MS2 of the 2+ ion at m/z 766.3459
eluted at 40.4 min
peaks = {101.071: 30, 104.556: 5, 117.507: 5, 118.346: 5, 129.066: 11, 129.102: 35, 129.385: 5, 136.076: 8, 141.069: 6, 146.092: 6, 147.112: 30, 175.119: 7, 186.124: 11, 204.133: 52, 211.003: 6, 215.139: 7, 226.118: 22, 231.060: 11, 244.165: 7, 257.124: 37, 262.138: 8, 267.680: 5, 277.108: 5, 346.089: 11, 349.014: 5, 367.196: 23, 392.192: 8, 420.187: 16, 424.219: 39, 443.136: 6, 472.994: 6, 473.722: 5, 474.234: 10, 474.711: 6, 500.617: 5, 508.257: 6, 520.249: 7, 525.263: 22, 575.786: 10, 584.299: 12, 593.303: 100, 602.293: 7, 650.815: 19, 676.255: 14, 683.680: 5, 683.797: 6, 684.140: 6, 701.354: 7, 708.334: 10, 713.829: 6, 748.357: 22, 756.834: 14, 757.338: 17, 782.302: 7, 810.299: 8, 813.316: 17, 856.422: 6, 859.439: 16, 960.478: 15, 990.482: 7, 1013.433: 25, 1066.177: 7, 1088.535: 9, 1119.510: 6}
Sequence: AGQYVTVHC[+47.9847]TGYGK, 90%
Modifications: trioxidation on C9
Calculated mass: 1530.6773 Da
Share of listed intensity explained: 47%
Bond coverage: 11 of 13
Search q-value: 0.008
Observed mass: 1530.677 Da
Peak assignments: 147.112 -> y1 +K, 204.133 -> y2 +G, 367.196 -> y3 +Y, 424.219 -> y4 +G, 525.263 -> y5 +T, 676.255 -> y6 +C[+47.9847], 813.316 -> y7 +H, 1013.433 -> y9 +TV, 129.066 -> b2 +AG, 257.124 -> b3 +Q, 420.187 -> b4 +Y, 856.422 -> b8, 129.102 -> y1-H2O, 186.124 -> y2-H2O, 602.293 -> b6-H2O, 701.354 -> b7-H2O, 101.071 -> a2, 392.192 -> a4, 757.338 -> precursor-H2O 2+, 136.076 -> immonium Y

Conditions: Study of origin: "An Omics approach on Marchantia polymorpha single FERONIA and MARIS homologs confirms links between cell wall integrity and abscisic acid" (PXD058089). The sample was sourced from Marchantia polymorpha. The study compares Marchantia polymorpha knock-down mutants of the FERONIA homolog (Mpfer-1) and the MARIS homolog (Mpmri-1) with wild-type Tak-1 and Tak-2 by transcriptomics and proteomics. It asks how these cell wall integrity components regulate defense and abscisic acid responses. Enzyme used for proteolysis: trypsin. Acquired on Q Exactive Plus with HCD.